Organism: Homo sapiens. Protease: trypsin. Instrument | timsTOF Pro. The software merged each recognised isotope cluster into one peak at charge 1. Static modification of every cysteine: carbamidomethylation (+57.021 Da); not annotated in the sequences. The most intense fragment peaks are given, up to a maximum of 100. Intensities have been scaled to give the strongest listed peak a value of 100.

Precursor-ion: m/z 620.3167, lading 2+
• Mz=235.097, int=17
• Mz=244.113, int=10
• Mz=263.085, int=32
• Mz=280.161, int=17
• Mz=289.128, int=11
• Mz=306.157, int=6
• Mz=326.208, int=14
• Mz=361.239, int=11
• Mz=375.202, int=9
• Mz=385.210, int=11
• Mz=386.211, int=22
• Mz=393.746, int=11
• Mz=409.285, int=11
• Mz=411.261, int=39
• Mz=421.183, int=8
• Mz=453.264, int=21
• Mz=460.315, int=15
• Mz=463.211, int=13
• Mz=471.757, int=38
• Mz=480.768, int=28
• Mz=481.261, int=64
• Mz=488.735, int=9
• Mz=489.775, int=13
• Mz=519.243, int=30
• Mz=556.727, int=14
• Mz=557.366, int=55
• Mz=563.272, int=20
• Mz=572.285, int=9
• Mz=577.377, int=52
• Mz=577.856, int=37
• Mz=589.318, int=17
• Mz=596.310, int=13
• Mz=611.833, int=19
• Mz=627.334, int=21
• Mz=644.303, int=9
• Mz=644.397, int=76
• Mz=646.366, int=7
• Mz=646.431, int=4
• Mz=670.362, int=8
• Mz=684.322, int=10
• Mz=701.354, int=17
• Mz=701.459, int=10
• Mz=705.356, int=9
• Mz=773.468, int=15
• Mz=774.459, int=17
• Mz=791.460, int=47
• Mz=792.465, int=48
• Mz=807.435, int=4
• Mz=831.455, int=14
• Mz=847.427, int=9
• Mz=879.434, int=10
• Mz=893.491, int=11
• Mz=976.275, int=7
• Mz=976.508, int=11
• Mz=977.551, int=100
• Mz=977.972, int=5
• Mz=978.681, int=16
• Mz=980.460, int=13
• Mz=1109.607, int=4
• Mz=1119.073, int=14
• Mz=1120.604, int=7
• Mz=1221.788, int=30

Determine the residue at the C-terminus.
K = lysine.

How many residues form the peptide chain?
A total of 10 residues.

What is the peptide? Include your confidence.
1) MMWFSPVTLK - 99%

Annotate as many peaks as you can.
| m/z | ion |
|---|---|
| 235.10 | a2 |
| 263.09 | b2 |
| 361.24 | y3 |
| 385.21 | internal SPVT |
| 411.26 | internal PVTL |
| 460.32 | y4 |
| 480.77 | y8-NH3^2+ |
| 557.37 | y5 |
| 644.40 | y6 |
| 773.47 | y7-H2O |
| 791.46 | y7 |
| 977.55 | y8 |